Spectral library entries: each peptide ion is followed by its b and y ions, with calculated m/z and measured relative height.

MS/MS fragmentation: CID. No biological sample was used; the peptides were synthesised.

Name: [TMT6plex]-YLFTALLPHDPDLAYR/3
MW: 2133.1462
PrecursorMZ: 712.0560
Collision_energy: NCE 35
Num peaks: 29
338.182 1 y2+
393.234 2 b1+
409.219 2 y3+
493.738 27 y8++
506.318 5 b2+
522.303 36 y4+
542.265 71 y9++
598.807 4 y10++
637.330 2 y5+
643.379 10 b9++
653.386 5 b3+
655.349 3 y11++
690.867 1 y12++
700.892 7 b10++
734.383 93 y6+
749.419 1 b11++
754.434 8 b4+
806.932 14 b12++
825.471 63 b5+
849.410 42 y7+
863.474 3 b13++
871.467 1 y15++
898.993 8 b14++
938.555 92 b6+
980.525 6 b15++
986.469 15 y8+
1051.639 98 b7+
1083.522 100 y9+
1196.606 4 y10+

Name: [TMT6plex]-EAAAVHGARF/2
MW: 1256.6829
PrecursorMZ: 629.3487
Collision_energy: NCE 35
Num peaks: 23
294.156 2 y5++
322.187 4 y2+
359.213 39 b1+
379.209 1 y7++
393.224 4 y3+
404.729 25 b6++
414.727 1 y8++
430.250 26 b2+
433.240 51 b7++
450.246 19 y4+
468.759 32 b8++
501.287 29 b3+
546.809 100 b9++
572.324 57 b4+
587.305 32 y5+
671.393 85 b5+
686.373 18 y6+
757.410 24 y7+
808.451 24 b6+
828.448 31 y8+
865.473 9 b7+
899.485 60 y9+
936.510 9 b8+

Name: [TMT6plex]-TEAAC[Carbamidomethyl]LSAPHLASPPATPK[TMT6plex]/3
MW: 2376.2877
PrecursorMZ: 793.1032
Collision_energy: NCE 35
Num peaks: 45
287.692 1 y3++
323.210 1 y4++
331.218 1 b1+
371.737 1 y5++
376.276 10 y1+
420.263 33 y6++
460.260 3 b2+
473.328 26 y2+
499.298 1 y8++
531.298 1 b3+
555.840 1 y9++
574.376 7 y3+
602.335 4 b4+
624.369 3 y10++
634.319 55 b10++
645.413 5 y4+
672.896 18 y11++
690.861 63 b11++
708.414 3 y12++
726.379 100 b12++
742.466 28 y5+
751.930 6 y13++
762.365 10 b5+
769.895 91 b13++
808.472 1 y14++
818.422 7 b14++
839.519 95 y6+
866.948 1 b15++
875.449 3 b6+
888.487 4 y15++
902.467 8 b16++
924.006 2 y16++
926.551 33 y7+
952.991 9 b17++
959.525 2 y17++
962.481 4 b7+
997.588 22 y8+
1001.517 7 b18++
1024.046 2 y18++
1033.519 21 b8+
1110.672 23 y9+
1247.731 1 y10+
1267.630 2 b10+
1451.751 1 b12+
1538.783 8 b13+

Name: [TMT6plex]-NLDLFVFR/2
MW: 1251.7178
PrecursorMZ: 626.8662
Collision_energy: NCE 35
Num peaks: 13
322.187 2 y2+
344.213 8 b1+
421.256 2 y3+
457.297 7 b2+
568.324 5 y4+
572.324 100 b3+
681.408 97 y5+
685.408 16 b4+
796.435 8 y6+
832.477 28 b5+
909.519 7 y7+
931.545 26 b6+
1078.613 10 b7+

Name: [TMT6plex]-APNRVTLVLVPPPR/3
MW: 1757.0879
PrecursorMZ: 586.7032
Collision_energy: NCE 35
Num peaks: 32
175.119 2 y1+
185.116 1 y3++
233.642 4 y4++
272.172 3 y2+
301.207 9 b1+
334.706 11 b4++
369.224 5 y3+
384.240 1 b5++
398.260 1 b2+
434.764 4 b6++
466.277 57 y4+
491.306 13 b7++
512.303 3 b3+
540.840 27 b8++
565.346 30 y5+
597.382 74 b9++
623.903 2 y11++
646.916 100 b10++
678.430 19 y6+
680.925 2 y12++
695.443 12 b11++
729.451 37 y13++
743.969 2 b12++
777.498 10 y7+
792.495 6 b13++
890.582 4 y8+
981.604 2 b7+
991.630 5 y9+
1080.673 3 b8+
1090.698 5 y10+
1193.757 3 b9+
1292.825 4 b10+

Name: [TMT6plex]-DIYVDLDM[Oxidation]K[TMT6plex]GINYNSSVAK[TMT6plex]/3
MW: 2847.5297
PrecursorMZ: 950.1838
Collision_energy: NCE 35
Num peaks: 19
345.197 12 b1+
376.276 25 y1+
447.313 25 y2+
458.281 12 b2+
621.345 25 b3+
720.445 38 y5+
819.983 12 y11++
834.488 25 y6+
835.440 100 b5+
869.479 25 b11++
893.500 100 y12++
997.552 12 y7+
1007.556 75 y14++
1063.551 88 b7+
1065.053 62 b14++
1111.594 38 y8+
1196.135 12 y17++
1252.677 12 y18++
1281.700 12 y10+

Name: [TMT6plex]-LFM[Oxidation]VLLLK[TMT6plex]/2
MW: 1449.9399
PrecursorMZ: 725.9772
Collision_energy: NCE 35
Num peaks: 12
343.254 67 b1+
376.276 100 y1+
489.360 100 y2+
490.323 67 b2+
602.444 67 y3+
637.358 33 b3+
715.528 67 y4+
814.596 33 y5+
849.511 33 b5+
962.595 67 b6+
1075.679 33 b7+
1108.700 33 y7+

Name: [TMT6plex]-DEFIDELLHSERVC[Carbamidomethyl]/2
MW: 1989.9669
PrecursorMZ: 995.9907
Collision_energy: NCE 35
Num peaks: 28
345.197 13 b1+
434.218 8 y3+
474.240 18 b2+
563.261 3 y4+
621.308 18 b3+
650.293 14 y5+
671.348 2 b9++
714.864 2 b10++
734.392 14 b4+
779.385 3 b11++
787.352 27 y6+
823.896 2 y13++
849.419 100 b5+
857.436 64 b12++
900.436 17 y7+
906.970 38 b13++
978.462 18 b6+
1013.520 18 y8+
1091.546 27 b7+
1142.562 74 y9+
1204.630 28 b8+
1257.589 19 y10+
1341.689 9 b9+
1370.673 10 y11+
1428.721 2 b10+
1517.742 12 y12+
1557.763 5 b11+
1646.784 10 y13+

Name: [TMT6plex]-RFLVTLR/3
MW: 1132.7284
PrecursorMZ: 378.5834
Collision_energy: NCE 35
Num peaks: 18
175.119 40 y1+
193.639 32 b1++
195.129 2 y3++
244.663 8 y4++
267.173 14 b2++
288.203 20 y2+
301.205 10 y5++
323.716 15 b3++
386.271 5 b1+
389.251 75 y3+
423.774 57 b5++
480.316 80 b6++
488.319 100 y4+
601.403 16 y5+
646.424 2 b3+
745.492 2 b4+
748.472 9 y6+
846.540 7 b5+

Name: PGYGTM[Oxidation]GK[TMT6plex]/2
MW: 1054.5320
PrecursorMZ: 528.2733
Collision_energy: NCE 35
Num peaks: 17
155.081 8 b2+
318.145 27 b3+
341.194 10 y4++
369.704 7 y5++
375.166 13 b4+
376.276 21 y1+
433.297 100 y2+
451.236 64 y6++
476.214 19 b5+
479.747 27 y7++
580.333 50 y3+
623.249 7 b6+
680.271 3 b7+
681.380 27 y4+
738.402 57 y5+
901.465 15 y6+
958.487 7 y7+

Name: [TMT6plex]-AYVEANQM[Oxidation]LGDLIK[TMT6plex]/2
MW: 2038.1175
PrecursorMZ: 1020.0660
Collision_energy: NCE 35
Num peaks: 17
376.276 71 y1+
464.271 29 b2+
489.360 29 y2+
563.339 29 b3+
602.444 100 y3+
692.382 57 b4+
763.419 29 b5+
774.492 43 y5+
877.462 29 b6+
887.576 29 y6+
1005.520 29 b7+
1152.556 14 b8+
1276.713 14 y9+
1347.750 29 y10+
1437.688 43 b11+
1476.793 14 y11+
1663.856 29 b13+

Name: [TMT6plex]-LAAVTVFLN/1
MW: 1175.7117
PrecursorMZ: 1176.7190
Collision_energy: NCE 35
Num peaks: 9
343.254 2 b1+
414.291 7 b2+
485.328 14 b3+
584.397 25 b4+
685.445 27 b5+
784.513 47 b6+
834.472 1 y8+
931.581 91 b7+
1044.666 100 b8+

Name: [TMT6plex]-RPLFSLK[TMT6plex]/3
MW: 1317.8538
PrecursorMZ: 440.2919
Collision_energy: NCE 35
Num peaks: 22
188.642 2 y1++
193.639 5 b1++
242.166 3 b2++
245.184 4 y2++
298.708 7 b3++
362.234 1 y4++
372.242 11 b4++
376.276 100 y1+
386.271 12 b1+
415.758 25 b5++
418.776 3 y5++
467.302 6 y6++
472.300 17 b6++
483.324 1 b2+
489.360 54 y2+
576.392 80 y3+
596.408 12 b3+
723.460 19 y4+
743.477 4 b4+
830.509 3 b5+
933.597 8 y6+
943.593 4 b6+

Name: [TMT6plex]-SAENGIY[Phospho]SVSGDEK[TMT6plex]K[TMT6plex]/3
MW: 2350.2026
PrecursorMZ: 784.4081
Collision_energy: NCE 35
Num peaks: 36
317.202 5 b1+
367.270 24 y2++
376.276 25 y1+
388.239 9 b2+
431.792 100 y3++
489.305 23 y4++
517.282 27 b3+
517.816 36 y5++
561.332 25 y6++
610.866 7 y7++
631.325 21 b4+
654.382 12 y8++
688.346 22 b5+
733.534 24 y2+
775.897 40 y9++
801.430 17 b6+
832.439 7 y10++
860.950 17 y11++
862.576 14 y3+
917.971 34 y12++
977.603 6 y4+
982.493 9 y13++
988.474 20 b14++
1018.011 21 y14++
1034.625 8 y5+
1044.460 16 b7+
1121.657 15 y6+
1131.492 4 b8+
1220.725 3 y7+
1230.561 8 b9+
1307.757 2 y8+
1317.593 3 b10+
1374.614 1 b11+
1489.641 23 b12+
1550.787 2 y9+
1618.683 6 b13+